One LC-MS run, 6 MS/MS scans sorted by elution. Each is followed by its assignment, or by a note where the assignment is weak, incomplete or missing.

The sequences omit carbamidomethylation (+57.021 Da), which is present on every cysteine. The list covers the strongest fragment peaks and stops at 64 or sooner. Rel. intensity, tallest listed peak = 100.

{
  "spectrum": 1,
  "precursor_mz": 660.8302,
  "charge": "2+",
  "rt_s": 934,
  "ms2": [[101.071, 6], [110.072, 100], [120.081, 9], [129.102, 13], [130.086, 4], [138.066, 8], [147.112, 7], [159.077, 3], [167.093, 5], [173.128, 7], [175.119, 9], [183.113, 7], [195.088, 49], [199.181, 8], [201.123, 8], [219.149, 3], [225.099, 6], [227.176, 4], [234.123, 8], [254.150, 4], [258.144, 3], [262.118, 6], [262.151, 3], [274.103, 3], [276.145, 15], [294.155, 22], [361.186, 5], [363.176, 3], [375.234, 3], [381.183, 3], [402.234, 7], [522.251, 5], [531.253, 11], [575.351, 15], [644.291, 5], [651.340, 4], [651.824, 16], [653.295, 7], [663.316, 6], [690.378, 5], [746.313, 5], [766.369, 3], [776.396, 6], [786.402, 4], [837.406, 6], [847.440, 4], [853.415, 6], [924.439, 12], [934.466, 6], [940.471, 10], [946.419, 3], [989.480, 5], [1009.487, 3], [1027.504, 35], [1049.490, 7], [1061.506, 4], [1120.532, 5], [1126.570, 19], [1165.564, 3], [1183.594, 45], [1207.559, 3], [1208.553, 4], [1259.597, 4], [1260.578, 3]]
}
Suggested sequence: HGVSSYDTVISR - 99%
What each peak is:
y1 +R	175.119
y2 +S	262.151
y3 +I	375.234
y5 +TV	575.351
y6 +D	690.378
y8 +SY	940.471
y9 +S	1027.504
y10 +V	1126.570
y11 +G	1183.594
b2 +HG	195.088
b3 +V	294.155
b4 +S	381.183
b7 +SYD	746.313
b9 +TV	946.419
y9-H2O	1009.487
b3-H2O	276.145
b4-H2O	363.176
a2	167.093
prec-H2O++	651.824
internal-TV-CO	173.128
internal-TV-H2O	183.113
internal-TV	201.123
immonium H	110.072

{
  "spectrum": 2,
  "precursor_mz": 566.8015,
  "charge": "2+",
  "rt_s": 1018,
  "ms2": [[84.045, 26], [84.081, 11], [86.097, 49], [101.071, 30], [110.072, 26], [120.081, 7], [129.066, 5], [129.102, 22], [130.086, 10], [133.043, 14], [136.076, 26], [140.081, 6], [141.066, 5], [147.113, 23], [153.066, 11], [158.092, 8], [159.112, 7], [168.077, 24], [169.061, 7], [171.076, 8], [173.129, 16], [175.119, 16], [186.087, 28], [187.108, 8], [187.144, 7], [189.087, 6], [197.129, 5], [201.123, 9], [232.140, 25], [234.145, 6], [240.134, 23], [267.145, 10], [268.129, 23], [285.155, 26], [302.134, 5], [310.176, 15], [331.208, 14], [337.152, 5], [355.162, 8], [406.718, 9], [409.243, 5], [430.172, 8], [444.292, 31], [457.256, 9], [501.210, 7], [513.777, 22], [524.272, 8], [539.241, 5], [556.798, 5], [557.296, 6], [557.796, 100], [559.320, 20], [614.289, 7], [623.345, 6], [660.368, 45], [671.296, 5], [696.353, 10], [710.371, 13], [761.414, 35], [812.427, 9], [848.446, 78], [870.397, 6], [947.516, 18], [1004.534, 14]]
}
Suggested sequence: QGVSTTDLVGR - 99%
What each peak is:
y1 +R	175.119
y2 +G	232.140
y3 +V	331.208
y4 +L	444.292
y5 +D	559.320
y6 +T	660.368
y7 +T	761.414
y8 +S	848.446
y9 +V	947.516
y10 +G	1004.534
b2 +QG	186.087
b3 +V	285.155
b2-H2O	168.077
b2-NH3	169.061
b3-H2O	267.145
b3-NH3	268.129
b4-NH3	355.162
b7-H2O	671.296
a1	101.071
a2	158.092
prec-H2O++	557.796
internal-VS-CO	159.112
internal-ST-H2O	171.076
internal-VS	187.108
internal-ST	189.087
immonium Q-NH3	84.045
immonium L/I	86.097

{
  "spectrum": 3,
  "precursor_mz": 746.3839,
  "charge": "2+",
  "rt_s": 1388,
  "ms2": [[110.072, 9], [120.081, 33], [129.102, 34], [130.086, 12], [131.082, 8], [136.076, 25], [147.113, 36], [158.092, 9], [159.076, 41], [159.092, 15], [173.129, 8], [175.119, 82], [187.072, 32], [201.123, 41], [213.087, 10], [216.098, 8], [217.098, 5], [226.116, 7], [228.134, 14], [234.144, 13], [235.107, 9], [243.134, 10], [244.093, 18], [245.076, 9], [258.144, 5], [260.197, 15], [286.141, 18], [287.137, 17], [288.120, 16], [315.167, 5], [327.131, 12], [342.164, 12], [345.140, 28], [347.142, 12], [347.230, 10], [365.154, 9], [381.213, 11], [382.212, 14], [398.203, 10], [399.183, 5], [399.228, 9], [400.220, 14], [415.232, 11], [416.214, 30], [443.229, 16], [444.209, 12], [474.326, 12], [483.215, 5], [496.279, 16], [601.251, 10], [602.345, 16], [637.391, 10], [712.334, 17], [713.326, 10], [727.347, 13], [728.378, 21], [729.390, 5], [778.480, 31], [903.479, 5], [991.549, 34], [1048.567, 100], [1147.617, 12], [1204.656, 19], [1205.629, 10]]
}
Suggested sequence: TGEGVGPQEYTLLK - 90%
What each peak is:
y1 +K	147.113
y2 +L	260.197
y4 +TL	474.326
y5 +Y	637.391
y8 +PQE	991.549
y8++	496.279
y9 +G	1048.567
y11 +GV	1204.656
b2 +TG	159.076
b3 +E	288.120
b4 +G	345.140
b5 +V	444.209
y1-H2O	129.102
y1-NH3	130.086
b4-H2O	327.131
b6-H2O	483.215
a2	131.082
a5	416.214
internal-GEG	244.093
internal-EGV	286.141
immonium Y	136.076

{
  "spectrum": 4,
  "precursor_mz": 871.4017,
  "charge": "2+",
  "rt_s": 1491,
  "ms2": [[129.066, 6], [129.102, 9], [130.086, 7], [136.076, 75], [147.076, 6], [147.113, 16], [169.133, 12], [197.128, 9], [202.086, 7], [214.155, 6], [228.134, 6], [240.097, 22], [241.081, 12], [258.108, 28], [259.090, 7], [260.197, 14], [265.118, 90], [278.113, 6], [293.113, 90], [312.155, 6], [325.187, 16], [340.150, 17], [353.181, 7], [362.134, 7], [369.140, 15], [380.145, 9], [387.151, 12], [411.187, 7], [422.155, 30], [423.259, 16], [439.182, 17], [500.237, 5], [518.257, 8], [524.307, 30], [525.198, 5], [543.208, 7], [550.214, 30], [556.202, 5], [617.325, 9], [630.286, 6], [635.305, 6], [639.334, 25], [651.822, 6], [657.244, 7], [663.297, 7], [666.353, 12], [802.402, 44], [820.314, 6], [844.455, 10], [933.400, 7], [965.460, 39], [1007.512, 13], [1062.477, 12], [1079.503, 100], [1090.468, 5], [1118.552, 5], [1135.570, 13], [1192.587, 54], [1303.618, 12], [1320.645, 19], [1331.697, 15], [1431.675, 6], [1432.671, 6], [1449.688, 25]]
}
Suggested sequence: YEEQINYYDTYIK - 99%
What each peak is:
y1 +K	147.113
y2 +I	260.197
y3 +Y	423.259
y4 +T	524.307
y5 +D	639.334
y6 +Y	802.402
y7 +Y	965.460
y8 +N	1079.503
y9 +I	1192.587
y10 +Q	1320.645
y11 +E	1449.688
b2 +YE	293.113
b3 +E	422.155
b4 +Q	550.214
b5 +I	663.297
y1-H2O	129.102
y1-NH3	130.086
y8-NH3	1062.477
y10-NH3	1303.618
y10-H2O++	651.822
y11-H2O	1431.675
y11-NH3	1432.671
a2	265.118
a5	635.305
internal-IN	228.134
internal-EQ-H2O	240.097
internal-EE-H2O	241.081
internal-EQ	258.108
internal-EE	259.090
internal-NY	278.113
internal-YDT-H2O	362.134
internal-EEQ-H2O	369.140
internal-YDT	380.145
internal-EEQ	387.151
internal-EEQI	500.237
internal-YYDT	543.208
internal-NYYD	556.202
immonium Y	136.076

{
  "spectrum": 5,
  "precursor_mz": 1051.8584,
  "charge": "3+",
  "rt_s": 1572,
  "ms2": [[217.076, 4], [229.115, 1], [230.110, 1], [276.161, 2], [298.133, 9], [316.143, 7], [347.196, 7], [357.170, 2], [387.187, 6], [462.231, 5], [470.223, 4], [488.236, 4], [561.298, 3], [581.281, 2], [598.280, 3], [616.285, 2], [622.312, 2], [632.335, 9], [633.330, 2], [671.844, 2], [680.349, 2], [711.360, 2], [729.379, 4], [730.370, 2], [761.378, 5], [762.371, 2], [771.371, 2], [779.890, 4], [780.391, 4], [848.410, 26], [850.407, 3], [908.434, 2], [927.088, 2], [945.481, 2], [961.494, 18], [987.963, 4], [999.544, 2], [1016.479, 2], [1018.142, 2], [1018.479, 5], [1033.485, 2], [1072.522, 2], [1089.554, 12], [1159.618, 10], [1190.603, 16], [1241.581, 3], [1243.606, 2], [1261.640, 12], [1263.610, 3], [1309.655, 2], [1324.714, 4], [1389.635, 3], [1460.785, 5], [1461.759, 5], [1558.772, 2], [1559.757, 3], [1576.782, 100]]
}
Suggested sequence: VSSKVSGAQ[Deamidated]EMVSSAKDTVATQLSEAVDATR - 55%; or VSSKVSGAQEMVSSAKDTVATQLSEAVDATR at M+1 - 35%
A deamidated peptide is hard to tell from a heavier isotope of the unmodified one.
What each peak is under the best match:
y4	462.231
y5 +V	561.298
y6 +A	632.335
y7 +E	761.378
y8 +S	848.410
y9 +L	961.494
y10 +Q	1089.554
y11 +T	1190.603
y12 +A	1261.640
y14 +TV	1461.759
y15 +D	1576.782
y10-NH3	1072.522
y12-H2O++	622.312
y15-H2O	1558.772
y15-H2O++	779.890
b16-H2O++	780.391
internal-DTVA	387.187

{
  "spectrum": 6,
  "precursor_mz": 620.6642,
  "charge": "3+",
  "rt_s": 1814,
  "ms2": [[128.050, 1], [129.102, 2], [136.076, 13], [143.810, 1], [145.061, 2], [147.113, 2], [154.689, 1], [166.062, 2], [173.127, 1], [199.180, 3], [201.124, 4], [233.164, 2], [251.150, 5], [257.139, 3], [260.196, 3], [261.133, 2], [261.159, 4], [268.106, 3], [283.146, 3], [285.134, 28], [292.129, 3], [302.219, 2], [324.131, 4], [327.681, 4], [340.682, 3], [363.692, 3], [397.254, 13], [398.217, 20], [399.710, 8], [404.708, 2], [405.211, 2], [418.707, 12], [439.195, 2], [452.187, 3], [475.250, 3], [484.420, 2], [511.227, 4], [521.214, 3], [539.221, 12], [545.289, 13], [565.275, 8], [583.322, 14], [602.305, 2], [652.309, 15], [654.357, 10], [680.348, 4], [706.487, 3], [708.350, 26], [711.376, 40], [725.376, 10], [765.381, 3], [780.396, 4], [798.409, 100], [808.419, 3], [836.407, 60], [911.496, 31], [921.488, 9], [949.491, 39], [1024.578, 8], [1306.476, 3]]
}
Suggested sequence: FHIFYQLLSGAGEHLK - 99%
What each peak is:
y1 +K	147.113
y2 +L	260.196
y3 +H	397.254
y5 +GE	583.322
y6 +A	654.357
y6++	327.681
y7 +G	711.376
y8 +S	798.409
y8++	399.710
y9 +L	911.496
y10 +L	1024.578
b2 +FH	285.134
b3 +I	398.217
b4 +F	545.289
b5 +Y	708.350
b6 +Q	836.407
b6++	418.707
b7 +L	949.491
b7++	475.250
y1-H2O	129.102
y8-H2O	780.396
a2	257.139
a6	808.419
internal-SG	145.061
internal-LS-CO	173.127
internal-LS	201.124
internal-IF-CO	233.164
internal-HI	251.150
internal-IF	261.159
internal-YQ	292.129
internal-GEH	324.131
internal-YQL	405.211
internal-FYQ	439.195
immonium Y	136.076

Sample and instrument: Sampled organism(s): Homo sapiens. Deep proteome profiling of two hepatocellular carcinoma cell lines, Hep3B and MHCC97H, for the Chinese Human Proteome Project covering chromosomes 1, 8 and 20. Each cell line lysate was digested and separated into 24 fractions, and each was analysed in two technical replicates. The sample: run type: fraction series; strain: Hep3B; material: cells; health: hepatocellular carcinoma; method: Q Exactive, data-dependent LC-MS/MS; fraction: fraction 24. Ions fragmented via HCD.